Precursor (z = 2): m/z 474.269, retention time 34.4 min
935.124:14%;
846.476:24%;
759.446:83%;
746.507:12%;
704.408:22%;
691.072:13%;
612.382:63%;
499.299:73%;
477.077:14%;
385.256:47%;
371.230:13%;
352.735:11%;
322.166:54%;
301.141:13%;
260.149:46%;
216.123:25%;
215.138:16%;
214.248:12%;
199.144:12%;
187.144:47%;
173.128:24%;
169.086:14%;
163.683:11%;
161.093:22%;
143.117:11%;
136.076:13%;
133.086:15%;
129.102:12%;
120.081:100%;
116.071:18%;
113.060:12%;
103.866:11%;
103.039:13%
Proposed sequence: TSFLNPIR
Probability correct: 99%
Modifications: none; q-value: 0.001; From protein: histidine kinase (CD630_16890, Q186P7); Residues: 63-70; Order not fixed by the main ion series: P6-R8
Annotation: [(385.256, "y3"), (499.299, "y4"), (612.382, "y5"), (759.446, "y6"), (846.476, "y7"), (161.093, "a2"), (120.081, "immonium F")]

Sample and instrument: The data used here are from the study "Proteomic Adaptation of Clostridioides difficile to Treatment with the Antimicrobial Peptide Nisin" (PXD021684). This sample is of Clostridioides difficile 630 origin. The study follows the proteome of Clostridioides difficile 630Δerm adapting to a sublethal dose of the antimicrobial peptide nisin. Cultures in three biological replicates were sampled before treatment and 90 and 180 min after nisin addition. Cytosolic and membrane-enriched fractions were analysed separately by gel-based LC-MS/MS. Enzyme: trypsin. For these spectra the fragmentation method was HCD.